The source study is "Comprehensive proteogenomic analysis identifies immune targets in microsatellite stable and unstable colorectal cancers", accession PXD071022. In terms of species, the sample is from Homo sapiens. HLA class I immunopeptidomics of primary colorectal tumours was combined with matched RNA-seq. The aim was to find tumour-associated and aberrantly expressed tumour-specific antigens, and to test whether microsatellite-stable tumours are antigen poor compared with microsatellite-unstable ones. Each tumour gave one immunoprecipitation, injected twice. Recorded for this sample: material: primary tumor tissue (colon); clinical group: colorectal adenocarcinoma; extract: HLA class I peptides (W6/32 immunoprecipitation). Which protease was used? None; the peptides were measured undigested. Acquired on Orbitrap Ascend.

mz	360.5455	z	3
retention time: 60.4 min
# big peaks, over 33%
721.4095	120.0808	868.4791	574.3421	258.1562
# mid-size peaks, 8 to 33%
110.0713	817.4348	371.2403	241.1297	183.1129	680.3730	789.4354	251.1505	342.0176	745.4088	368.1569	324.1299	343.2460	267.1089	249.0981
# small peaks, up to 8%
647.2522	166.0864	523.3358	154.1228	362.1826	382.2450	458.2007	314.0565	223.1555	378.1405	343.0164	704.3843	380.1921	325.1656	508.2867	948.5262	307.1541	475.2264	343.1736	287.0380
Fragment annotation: 382.2450 -> y3 | 258.1562 -> b2 | 371.2403 -> b3 | 948.5262 -> b8 | 241.1297 -> b2-NH3 | 680.3730 -> b6-H2O | 817.4348 -> b7-H2O | 343.2460 -> a3 | 362.1826 -> internal-EHL-H2O | 368.1569 -> internal-TEH | 380.1921 -> internal-EHL | 110.0713 -> immonium H
ID: TRIPTEHLL 99%
Elemental formula: C48H82N14O14 | Organism: Homo sapiens | Order taken from the database: T1-R2, P4-E6, H7-L8